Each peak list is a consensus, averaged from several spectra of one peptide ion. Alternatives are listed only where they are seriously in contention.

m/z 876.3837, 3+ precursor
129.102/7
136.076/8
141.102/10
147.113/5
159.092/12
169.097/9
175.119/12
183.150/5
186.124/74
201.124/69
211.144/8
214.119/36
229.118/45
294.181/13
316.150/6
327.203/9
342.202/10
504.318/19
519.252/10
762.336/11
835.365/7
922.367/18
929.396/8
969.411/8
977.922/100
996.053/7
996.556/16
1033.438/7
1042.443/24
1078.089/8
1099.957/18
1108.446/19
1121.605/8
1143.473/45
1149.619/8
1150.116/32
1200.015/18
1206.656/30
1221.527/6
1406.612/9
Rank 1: DILSDEPGMSPLEIWC[Carbamidomethyl]NESQER + a sodium ion in place of a proton (+21.982 Da) (site open)
Estimated probability: 99%
Annotation: {"159.092": "immonium W", "175.119": "y1", "183.150": "int. PL-28", "201.124": "a2", "211.144": "int. PL", "229.118": "b2", "316.150": "int. LSD", "342.202": "b3", "519.252": "y4", "762.336": "y6", "835.365": "y13^2", "922.367": "y7", "929.396": "y15^2", "969.411": "y16-17^2", "977.922": "y16^2", "1033.438": "y17-18^2", "1042.443": "y17^2", "1099.957": "y18^2", "1108.446": "y8", "1143.473": "y19^2", "1200.015": "y20^2", "1221.527": "y9", "1406.612": "b13"}

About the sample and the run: Sample: Escherichia coli. Fragmentation was carried out by HCD.